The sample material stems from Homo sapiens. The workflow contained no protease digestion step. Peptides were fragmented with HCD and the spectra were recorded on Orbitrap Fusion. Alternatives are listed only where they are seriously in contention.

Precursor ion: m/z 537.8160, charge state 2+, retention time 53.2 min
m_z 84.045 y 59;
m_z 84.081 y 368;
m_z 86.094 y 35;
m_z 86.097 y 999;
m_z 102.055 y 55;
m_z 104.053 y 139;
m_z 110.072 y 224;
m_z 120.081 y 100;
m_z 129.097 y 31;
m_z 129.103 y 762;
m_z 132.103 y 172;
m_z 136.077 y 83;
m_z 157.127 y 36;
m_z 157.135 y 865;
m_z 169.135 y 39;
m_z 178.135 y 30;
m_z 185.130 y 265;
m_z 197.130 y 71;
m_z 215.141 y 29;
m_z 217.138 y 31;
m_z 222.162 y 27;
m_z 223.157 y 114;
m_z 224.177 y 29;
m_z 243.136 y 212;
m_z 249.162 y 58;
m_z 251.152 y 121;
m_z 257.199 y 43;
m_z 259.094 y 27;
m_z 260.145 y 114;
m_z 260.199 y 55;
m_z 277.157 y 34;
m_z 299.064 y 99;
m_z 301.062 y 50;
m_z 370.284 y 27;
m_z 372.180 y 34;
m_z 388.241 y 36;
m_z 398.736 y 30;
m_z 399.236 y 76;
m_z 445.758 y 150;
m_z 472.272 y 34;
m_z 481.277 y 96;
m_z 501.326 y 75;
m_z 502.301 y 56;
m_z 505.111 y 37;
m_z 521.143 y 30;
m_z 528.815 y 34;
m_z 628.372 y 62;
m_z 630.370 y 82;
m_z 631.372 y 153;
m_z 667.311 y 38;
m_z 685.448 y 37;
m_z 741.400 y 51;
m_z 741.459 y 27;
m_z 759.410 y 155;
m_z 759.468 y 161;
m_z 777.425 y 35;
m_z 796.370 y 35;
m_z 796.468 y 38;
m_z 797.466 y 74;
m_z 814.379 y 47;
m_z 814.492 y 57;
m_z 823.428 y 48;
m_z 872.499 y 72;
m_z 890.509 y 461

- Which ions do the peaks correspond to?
  y1 (132.103); y5 (631.372); y6 (759.468); y7 (890.509); y7^2+ (445.758); y8^2+ (502.301); b2 (185.130); b6 (685.448); b7 (814.492); b8^2+ (472.272); y2-H2O (243.136); y3-H2O (372.180); y6-H2O (741.459); y7-H2O (872.499); b7-NH3 (797.466); b7-NH3^2+ (399.236); a2 (157.135); precursor-H2O^2+ (528.815); KK internal (257.199); EE internal (259.094); MK internal (260.145); KKL internal (370.284); MKK internal (388.241); IMKK internal (501.326); E-H2O immonium (84.045); K-NH3 immonium (84.081); L/I immonium (86.097); E immonium (102.055); M immonium (104.053)

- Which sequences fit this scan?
  AIMKKLEEL
Chance of being right: 0.99
Runners-up: none in contention

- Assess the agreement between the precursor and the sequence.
  The calculated m/z equals 537.8150; accordingly, the error equals +1.8 ppm.